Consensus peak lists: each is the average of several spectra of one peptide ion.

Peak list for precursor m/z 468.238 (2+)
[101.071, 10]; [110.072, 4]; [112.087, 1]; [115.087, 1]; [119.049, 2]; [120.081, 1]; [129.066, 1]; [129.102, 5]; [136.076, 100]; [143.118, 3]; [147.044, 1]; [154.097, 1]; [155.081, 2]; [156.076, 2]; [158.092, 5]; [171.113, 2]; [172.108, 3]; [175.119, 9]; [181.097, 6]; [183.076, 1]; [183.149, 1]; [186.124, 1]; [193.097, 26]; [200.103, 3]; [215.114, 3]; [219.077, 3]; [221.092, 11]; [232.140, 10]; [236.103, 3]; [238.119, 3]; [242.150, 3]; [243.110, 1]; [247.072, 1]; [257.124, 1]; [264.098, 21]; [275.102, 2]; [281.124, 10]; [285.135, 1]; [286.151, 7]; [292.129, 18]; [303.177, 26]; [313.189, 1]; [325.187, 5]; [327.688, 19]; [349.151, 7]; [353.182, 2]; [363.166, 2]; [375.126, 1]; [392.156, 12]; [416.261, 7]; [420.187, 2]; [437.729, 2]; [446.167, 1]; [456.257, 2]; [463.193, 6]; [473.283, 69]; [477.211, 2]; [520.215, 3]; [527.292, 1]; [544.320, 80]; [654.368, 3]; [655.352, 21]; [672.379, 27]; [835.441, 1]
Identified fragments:
101.071 → imm. Q
112.087 → imm. R-NH3
129.066 → int. AG
136.076 → imm. Y
143.118 → int. GI-CO
158.092 → y1-NH3
171.113 → int. GI
172.108 → int. QA-CO
175.119 → y1
200.103 → int. QA
215.114 → y2-NH3
232.140 → y2
236.103 → a2
242.150 → int. AGI
257.124 → int. QAG
264.098 → b2
286.151 → y3-NH3
292.129 → int. YQ
303.177 → y3
313.189 → int. AGIA
363.166 → int. YQA
375.126 → b3-NH3
392.156 → b3
416.261 → y4
420.187 → int. YQAG
446.167 → b4-NH3
456.257 → y5-NH3
463.193 → b4
473.283 → y5
520.215 → b5
527.292 → y6-NH3
544.320 → y6
655.352 → y7-NH3
672.379 → y7
835.441 → y8
Best match: (+43.01)-GYQAGIAGR (0.99)
PTMs: carbamylation on the N-terminus
Formula: C39H62N14O13
Monoisotopic mass: 934.4621 Da
Cleavages seen: 8 of 8
Protein match: Ribosome modulation factor (rmf, P0AFW2)
Residues: 16-24
Taxon: Escherichia coli
Residues whose order the peaks leave open: none

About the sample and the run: Organism of origin: Escherichia coli. Acquired with HCD fragmentation.